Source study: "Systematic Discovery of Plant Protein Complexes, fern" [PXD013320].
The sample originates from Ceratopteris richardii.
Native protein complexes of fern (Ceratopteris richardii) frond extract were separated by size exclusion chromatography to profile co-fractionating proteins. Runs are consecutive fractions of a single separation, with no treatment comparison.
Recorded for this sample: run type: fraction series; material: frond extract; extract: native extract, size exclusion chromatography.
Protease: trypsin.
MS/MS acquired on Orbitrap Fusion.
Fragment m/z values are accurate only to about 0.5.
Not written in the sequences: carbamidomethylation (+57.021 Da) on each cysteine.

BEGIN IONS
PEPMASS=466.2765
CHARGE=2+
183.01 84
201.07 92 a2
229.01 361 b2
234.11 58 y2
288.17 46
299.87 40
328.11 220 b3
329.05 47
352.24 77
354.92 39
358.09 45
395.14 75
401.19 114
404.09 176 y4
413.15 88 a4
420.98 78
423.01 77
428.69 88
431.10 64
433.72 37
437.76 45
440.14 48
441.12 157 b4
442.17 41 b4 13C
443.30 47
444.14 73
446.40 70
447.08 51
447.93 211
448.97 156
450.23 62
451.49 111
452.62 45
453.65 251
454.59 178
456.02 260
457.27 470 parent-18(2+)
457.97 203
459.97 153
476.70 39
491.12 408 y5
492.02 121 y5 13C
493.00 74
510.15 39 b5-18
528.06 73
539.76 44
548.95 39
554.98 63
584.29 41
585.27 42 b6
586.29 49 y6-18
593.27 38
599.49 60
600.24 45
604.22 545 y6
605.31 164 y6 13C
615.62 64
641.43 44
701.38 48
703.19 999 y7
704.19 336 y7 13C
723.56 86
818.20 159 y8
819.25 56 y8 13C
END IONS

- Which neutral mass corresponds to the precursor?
  Subtract 1.00728 from the m/z and multiply the result by 2: 930.538 Da.

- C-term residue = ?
  K, lysine.

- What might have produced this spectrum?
  LDVLSGLSK [confident, 99%]